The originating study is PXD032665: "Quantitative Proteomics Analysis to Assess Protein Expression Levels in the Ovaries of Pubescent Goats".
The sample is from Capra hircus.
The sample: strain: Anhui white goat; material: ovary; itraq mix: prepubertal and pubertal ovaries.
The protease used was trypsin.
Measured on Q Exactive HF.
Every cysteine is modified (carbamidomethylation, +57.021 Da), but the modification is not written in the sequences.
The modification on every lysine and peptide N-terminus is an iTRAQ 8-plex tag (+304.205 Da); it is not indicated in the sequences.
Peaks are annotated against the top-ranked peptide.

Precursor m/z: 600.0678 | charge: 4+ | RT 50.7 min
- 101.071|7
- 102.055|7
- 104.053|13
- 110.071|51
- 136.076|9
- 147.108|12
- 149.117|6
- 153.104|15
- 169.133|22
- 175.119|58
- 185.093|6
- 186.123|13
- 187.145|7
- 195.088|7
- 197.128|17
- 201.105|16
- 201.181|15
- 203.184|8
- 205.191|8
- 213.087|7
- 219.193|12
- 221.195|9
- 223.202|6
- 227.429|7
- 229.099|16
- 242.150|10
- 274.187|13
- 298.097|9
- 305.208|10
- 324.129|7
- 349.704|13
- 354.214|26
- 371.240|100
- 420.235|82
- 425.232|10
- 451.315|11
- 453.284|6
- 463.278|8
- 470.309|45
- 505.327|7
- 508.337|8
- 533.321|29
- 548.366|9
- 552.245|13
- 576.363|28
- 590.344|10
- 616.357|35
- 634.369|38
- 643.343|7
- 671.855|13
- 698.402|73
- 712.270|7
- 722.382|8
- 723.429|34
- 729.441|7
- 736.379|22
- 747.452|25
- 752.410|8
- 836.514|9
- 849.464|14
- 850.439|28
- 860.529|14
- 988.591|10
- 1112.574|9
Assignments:
371.240 y(3)
420.235 b(1)
698.402 y(6)
175.119 y(1)
110.071 Imm-H
470.309 y(4)
634.369 b(3)
616.357 b(3)-18
533.321 b(2)
850.439 b(12)^2
354.214 y(3)-17
747.452 b(4)
169.133 int. VP-28
736.379 b(10)^2
197.128 int. VP
201.105 int. PM-28
229.099 int. PM
860.529 b(5)
104.053 Imm-M
186.123 y(3)^2
274.187 y(2)
671.855 b(9)^2
349.704 y(6)^2
988.591 b(6)
242.150 int. LQ
298.097 int. CH
1112.574 y(10)
195.088 int. HG
505.327 a(2)
102.055 Imm-E
101.071 Imm-Q
213.087 int. DP
729.441 b(4)-18
324.129 int. HGE
643.343 b(8)^2
185.093 int. DP-28
453.284 y(4)-17
Proposed peptide: DLTILQCHGELDPMVPVR, firm, 99%
Modifications: only the fixed ones | Chemical formula: C97[13C]7H173N28[15N]O31S2 | Share of listed intensity explained: 74% | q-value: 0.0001 | Stretches of unproven order: C7-H8, L11-D12, P13-M14